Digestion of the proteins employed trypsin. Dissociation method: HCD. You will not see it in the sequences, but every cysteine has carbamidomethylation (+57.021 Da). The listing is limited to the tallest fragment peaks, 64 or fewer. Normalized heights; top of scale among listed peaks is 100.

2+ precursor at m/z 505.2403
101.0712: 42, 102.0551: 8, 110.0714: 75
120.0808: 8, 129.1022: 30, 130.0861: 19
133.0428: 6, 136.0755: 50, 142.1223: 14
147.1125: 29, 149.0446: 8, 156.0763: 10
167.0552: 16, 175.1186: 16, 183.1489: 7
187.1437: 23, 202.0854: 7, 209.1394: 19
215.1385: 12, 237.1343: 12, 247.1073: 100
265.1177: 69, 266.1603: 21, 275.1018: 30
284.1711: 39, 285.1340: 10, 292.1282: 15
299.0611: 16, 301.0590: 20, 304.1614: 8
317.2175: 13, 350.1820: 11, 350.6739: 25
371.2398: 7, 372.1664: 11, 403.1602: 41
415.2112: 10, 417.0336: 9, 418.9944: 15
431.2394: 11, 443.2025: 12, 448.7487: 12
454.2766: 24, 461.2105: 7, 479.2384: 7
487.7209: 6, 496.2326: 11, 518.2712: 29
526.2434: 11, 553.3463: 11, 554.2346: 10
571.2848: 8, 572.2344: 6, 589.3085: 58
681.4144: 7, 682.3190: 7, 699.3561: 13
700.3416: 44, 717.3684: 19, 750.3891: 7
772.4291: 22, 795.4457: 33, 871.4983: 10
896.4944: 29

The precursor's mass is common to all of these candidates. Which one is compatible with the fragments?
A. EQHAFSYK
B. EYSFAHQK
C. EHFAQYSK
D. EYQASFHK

D
The counts of b and y ions that match are 1 for A, 2 for B, 1 for C and 6 for D.

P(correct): 0.99
Peaks accounted for:
y1 147.1125
y2 284.1711
y3 431.2394
y4 518.2712
y5 589.3085
y6 717.3684
y1-H2O 129.1022
y1-NH3 130.0861
y2-H2O 266.1603
y6-H2O 699.3561
y6-NH3 700.3416
y6-H2O^2 350.1820
y6-NH3^2 350.6739
b2-H2O 275.1018
b3-H2O 403.1602
a1 102.0551
a2 265.1177
precursor-H2O^2 496.2326
internal FH 285.1340
internal YQ 292.1282
internal SFH 372.1664
internal ASFH 443.2025
Imm-Q 101.0712
Imm-H 110.0714
Imm-F 120.0808
Imm-Y 136.0755